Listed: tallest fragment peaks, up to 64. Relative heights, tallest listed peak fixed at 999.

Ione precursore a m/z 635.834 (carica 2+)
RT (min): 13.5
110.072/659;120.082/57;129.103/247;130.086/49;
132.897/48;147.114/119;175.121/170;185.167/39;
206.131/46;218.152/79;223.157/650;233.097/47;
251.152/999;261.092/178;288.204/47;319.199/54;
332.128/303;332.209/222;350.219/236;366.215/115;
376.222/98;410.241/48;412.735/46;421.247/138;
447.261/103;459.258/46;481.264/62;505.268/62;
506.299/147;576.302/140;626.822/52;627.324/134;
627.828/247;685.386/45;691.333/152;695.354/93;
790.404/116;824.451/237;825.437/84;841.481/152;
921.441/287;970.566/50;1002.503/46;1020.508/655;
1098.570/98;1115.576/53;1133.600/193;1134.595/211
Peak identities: 147.114 -> y1 +K | 218.152 -> y2 +A | 319.199 -> y3 +T | 376.222 -> y4 +G | 447.261 -> y5 +A | 576.302 -> y6 +E | 691.333 -> y7 +D | 790.404 -> y8 +V | 921.441 -> y9 +M | 1020.508 -> y10 +V | 1133.600 -> y11 +L | 251.152 -> b2 +HL | 350.219 -> b3 +V | 481.264 -> b4 +M | 695.354 -> b6 +VD | 129.103 -> y1-H2O | 130.086 -> y1-NH3 | 1002.503 -> y10-H2O | 1115.576 -> y11-H2O | 332.209 -> b3-H2O | 223.157 -> a2 | 626.822 -> prec-H2O^2 | 627.324 -> prec-NH3^2 | 110.072 -> imm. H | 1134.595 -> y11 M+1
Sequences that fit:
1. HLVMVDEAGTAK (near certain)
Modified residues: none | Formula: C54H91N15O18S | Theoretical neutral mass: 1269.6387 Da | Matched intensity: 70% | Bonds covered: 11 of 11 | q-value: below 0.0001 | From protein: histidine kinase (C3Y92_14170, A0A4P6HMN0) | Position in protein: 102-113

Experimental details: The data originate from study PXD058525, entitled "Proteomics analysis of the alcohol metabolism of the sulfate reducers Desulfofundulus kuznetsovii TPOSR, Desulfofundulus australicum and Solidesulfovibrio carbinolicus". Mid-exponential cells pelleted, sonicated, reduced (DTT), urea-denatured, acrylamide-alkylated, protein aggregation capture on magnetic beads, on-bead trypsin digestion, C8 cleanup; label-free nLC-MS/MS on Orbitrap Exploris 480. The sample: material: cells; genotype: wild type; treatment: electron donor: ethanol; dose: 20 mM; medium: sulfate basal medium with cobalt and vitamin B12; time: mid-exponential phase. The digesting enzyme was trypsin. The peptide ions were fragmented by HCD; the mass spectrometer was Orbitrap Exploris 480.